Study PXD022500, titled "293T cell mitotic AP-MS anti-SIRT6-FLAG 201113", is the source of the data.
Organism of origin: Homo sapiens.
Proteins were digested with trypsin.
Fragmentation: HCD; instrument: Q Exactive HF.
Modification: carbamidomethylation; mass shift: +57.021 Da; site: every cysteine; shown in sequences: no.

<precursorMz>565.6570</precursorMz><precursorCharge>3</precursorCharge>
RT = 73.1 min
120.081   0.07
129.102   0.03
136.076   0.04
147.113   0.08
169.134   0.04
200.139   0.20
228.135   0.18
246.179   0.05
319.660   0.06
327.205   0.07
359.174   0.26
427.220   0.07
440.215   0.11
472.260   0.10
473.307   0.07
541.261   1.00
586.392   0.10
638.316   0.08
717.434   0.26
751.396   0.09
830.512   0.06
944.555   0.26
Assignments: 129.10 y1-H2O, 147.11 y1, 200.14 int LN-CO, 228.14 int LN, 246.18 y2, 327.21 int NIV, 359.17 int NIM, 427.22 b4, 440.22 int PVEN, 472.26 int LNIM, 473.31 y4, 541.26 b5, 586.39 y5, 638.32 b6, 717.43 y6, 751.40 b7, 830.51 y7, 944.56 y8
ID: TPVENPLNIMLNIVK 98%
Monoisotopic mass: 1693.9437 Da; Precursor error: +3.2 ppm; Matched intensity: 94%; Backbone bonds with an ion: 10 of 14; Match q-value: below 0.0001; Taxon: Homo sapiens